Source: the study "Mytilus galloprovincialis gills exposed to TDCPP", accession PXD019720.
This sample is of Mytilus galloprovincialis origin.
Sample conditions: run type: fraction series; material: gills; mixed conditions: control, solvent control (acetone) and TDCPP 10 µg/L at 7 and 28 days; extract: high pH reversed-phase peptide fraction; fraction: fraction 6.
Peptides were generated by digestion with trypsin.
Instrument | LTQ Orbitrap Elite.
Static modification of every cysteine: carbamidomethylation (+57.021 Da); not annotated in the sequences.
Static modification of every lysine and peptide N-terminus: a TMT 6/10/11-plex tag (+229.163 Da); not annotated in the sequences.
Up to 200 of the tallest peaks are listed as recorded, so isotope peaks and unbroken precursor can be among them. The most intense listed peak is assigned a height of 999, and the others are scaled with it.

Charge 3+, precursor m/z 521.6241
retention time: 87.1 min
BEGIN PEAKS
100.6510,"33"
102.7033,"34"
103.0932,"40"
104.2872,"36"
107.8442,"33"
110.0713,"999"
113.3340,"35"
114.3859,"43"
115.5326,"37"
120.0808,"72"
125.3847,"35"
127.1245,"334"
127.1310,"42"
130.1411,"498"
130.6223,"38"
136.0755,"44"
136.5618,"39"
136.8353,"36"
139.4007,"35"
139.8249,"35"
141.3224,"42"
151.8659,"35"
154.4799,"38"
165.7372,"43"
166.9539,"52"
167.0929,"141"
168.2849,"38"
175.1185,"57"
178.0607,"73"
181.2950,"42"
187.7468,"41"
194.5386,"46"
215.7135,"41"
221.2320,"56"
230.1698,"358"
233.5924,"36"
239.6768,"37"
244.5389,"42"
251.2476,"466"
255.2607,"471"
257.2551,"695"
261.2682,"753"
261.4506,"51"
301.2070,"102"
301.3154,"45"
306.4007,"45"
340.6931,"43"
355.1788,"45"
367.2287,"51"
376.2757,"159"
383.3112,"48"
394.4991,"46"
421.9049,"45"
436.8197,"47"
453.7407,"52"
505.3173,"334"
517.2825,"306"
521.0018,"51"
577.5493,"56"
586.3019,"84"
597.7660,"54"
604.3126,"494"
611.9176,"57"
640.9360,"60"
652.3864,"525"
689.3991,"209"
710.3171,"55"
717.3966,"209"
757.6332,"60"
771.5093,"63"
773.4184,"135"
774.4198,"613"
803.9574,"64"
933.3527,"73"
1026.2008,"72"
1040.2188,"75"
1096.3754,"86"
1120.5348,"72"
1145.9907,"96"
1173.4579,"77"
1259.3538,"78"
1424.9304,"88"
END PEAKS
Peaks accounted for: 110.0713 [Imm-H]; 120.0808 [Imm-F]; 127.1245 [reporter ion]; 127.1310 [reporter ion]; 130.1411 [reporter ion]; 230.1698 [whole tag]; 301.2070 [b1]; 376.2757 [y1]; 505.3173 [y2]; 517.2825 [b3]; 586.3019 [b4-18]; 604.3126 [b4]; 652.3864 [y3]; 689.3991 [a5]; 717.3966 [b5]; 774.4198 [b6]
Best match: ATDSLGHFEK (confidence 0.99)
Molecular formula: C64[13C]8H113N15[15N]2O21 | Calculated mass: 1561.8506 Da | Precursor mass error: -0.1 ppm | Share of listed intensity explained: 48% | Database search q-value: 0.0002 | From protein: Lipoxygenase domain-containing protein (MGAL_10B084899, A0A8B6FFY6) | Position in protein: 312-321 | Species: Mytilus galloprovincialis | Order not fixed by the main ion series: T2-D3